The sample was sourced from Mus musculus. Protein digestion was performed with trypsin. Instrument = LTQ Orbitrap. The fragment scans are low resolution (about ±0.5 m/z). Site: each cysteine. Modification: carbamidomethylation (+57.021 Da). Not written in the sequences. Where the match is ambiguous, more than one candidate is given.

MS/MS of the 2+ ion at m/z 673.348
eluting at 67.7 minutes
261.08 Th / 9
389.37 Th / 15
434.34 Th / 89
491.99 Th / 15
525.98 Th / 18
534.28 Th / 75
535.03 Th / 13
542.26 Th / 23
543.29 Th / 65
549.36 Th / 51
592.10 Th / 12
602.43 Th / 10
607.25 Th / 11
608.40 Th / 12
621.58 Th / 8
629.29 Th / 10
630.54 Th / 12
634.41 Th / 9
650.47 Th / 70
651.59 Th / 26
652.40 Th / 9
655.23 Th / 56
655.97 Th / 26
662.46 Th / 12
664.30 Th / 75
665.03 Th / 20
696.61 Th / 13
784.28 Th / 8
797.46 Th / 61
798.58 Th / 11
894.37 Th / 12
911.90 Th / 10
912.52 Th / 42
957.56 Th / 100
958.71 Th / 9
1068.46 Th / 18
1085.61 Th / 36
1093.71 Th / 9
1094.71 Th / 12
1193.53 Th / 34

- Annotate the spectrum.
  434.34 y4, 650.47 y6, 957.56 y8, 1085.61 y9, 543.29 y9^2, 389.37 b3, 912.52 b7, 1193.53 b10, 894.37 b7-18, 549.36 b4 or y5, 797.46 y7 or b6, 664.30 parent-18^2, 651.59 y6 isotope, 958.71 y8 isotope

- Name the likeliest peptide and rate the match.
  FLQCFTDPLAK(+6)
Estimated confidence: 0.99

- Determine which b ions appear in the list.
  b3, b7 and b10.

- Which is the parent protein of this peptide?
  DNA replication licensing factor MCM4 (Mcm4, P49717), residues 168 to 178.

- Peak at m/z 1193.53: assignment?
  The m/z 1193.53 peak is b10, meaning the first 10 residues (FLQCFTDPLA), charge 1+.

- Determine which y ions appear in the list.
  y4, y6, y8 and y9.